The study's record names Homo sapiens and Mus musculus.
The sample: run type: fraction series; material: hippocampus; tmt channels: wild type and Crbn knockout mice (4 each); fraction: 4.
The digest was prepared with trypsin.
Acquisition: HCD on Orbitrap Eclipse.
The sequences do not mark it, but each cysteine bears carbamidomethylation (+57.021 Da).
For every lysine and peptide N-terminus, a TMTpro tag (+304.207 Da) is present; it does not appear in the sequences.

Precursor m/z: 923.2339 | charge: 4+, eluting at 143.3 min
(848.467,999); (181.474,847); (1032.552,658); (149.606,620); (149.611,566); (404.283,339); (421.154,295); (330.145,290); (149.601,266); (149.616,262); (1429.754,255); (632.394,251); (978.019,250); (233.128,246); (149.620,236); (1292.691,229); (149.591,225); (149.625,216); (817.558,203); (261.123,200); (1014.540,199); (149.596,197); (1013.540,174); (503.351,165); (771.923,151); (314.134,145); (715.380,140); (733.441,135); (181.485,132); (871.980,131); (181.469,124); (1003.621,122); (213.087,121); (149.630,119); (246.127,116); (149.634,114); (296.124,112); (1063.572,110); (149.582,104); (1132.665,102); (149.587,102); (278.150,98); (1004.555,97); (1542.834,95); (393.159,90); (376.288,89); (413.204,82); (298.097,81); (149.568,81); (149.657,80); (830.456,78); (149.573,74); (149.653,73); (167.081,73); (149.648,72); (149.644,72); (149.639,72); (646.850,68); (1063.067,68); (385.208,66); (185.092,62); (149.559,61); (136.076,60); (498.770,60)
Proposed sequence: VVETDPSPYCIVAPDTVIHCEGEPIKR [very strong, 99%]
Modified residues: only the fixed ones
Formula: C150[13C]14H263N37[15N]4O50S2
Theoretical neutral mass: 3688.9090 Da
Error: -0.7 ppm
Intensity explained: 53%
Backbone bonds with an ion: 16 of 26
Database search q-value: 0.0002
Source protein: Transitional endoplasmic reticulum ATPase (VCP, P55072)
Organism: Homo sapiens
Precursor neutral mass: 3688.906 Da
Order taken from the database: P6-S7, P8-I11, P14-D15, T16-V17, G22-E23, P24-R27
Peak annotations: 817.558: y4, 1003.621: y6, 1132.665: y7, 646.850: y8++, 1429.754: y9, 715.380: y9++, 1542.834: y10, 771.923: y10++, 871.980: y12++, 978.019: y14++, 1013.540: y15++, 1063.067: y16++, 404.283: b1, 503.351: b2, 632.394: b3, 733.441: b4, 848.467: b5, 1032.552: b7, 830.456: b5-H2O, 1014.540: b7-H2O, 376.288: a1, 1004.555: a7, 167.081: internal PS-H2O, 185.092: internal PS, 213.087: internal DP, 233.128: internal PY-CO, 261.123: internal PY, 296.124: internal TDP-H2O, 298.097: internal HC, 314.134: internal TDP, 413.204: internal PDTV, 421.154: internal PYC, 136.076: immonium Y, 1063.572: y16++ isotope